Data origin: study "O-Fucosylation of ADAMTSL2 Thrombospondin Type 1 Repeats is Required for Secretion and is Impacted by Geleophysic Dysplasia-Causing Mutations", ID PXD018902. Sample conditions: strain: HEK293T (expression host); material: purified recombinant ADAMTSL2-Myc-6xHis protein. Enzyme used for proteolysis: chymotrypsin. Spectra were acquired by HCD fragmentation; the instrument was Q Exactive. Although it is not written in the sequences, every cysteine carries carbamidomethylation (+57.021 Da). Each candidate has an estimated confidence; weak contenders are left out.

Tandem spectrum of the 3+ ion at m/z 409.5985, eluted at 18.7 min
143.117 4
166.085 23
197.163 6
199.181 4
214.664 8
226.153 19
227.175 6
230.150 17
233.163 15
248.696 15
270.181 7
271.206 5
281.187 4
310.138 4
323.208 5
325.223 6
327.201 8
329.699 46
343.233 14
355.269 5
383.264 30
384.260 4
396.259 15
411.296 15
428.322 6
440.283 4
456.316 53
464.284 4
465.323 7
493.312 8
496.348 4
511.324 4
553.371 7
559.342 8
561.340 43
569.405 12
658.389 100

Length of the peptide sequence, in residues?
Its length is 11 residues.

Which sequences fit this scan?
TKILIPPKGLF - 99%

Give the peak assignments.
166.085 [y1], 199.181 [internal-IL-CO], 226.153 [internal-PK], 227.175 [internal-IL], 230.150 [b2], 323.208 [internal-PPK], 325.223 [b3-H2O], 329.699 [y6++], 343.233 [b3], 355.269 [internal-KIL], 396.259 [internal-PKGL], 428.322 [a4], 456.316 [b4], 464.284 [y4], 493.312 [internal-PPKGL], 561.340 [y5], 569.405 [b5], 658.389 [y6]

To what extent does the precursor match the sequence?
The error is -5.0 ppm, given a calculated m/z of 409.6006.

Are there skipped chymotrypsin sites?
The count is 2, after L4 and L10.

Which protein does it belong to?
Splicing factor 3A subunit 1 (Sf3a1, Q8K4Z5), residues 216 to 226; it is shared, with other genes numbering 1.